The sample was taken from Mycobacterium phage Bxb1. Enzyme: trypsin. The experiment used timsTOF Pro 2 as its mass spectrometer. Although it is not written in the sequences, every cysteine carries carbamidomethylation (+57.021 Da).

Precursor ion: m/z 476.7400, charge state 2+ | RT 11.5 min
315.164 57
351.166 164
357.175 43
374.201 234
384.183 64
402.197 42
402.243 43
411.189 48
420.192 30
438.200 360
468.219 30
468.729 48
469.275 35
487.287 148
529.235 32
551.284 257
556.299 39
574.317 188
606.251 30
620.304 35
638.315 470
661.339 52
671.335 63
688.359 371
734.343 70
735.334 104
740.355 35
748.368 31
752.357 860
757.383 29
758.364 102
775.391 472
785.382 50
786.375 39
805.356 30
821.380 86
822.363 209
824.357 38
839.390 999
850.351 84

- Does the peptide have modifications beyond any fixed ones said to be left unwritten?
  Yes, the peptide bears oxidation on M8.

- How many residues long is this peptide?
  9 amino acid residues.

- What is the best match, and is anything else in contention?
  LSNSLSGM(ox)K (confidence 0.99)

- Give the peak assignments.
  351.17 -> y3 +GM(ox)K, 438.20 -> y4 +S, 551.28 -> y5 +L, 638.32 -> y6 +S, 752.36 -> y7 +N, 839.39 -> y8 +S, 315.16 -> b3 +LSN, 402.20 -> b4 +S, 420.19 -> y4-H2O, 487.29 -> y5-CH4SO, 574.32 -> y6-CH4SO, 620.30 -> y6-H2O, 688.36 -> y7-CH4SO, 734.34 -> y7-H2O, 735.33 -> y7-NH3, 775.39 -> y8-CH4SO, 821.38 -> y8-H2O, 822.36 -> y8-NH3, 411.19 -> y8-H2O++, 384.18 -> b4-H2O, 374.20 -> a4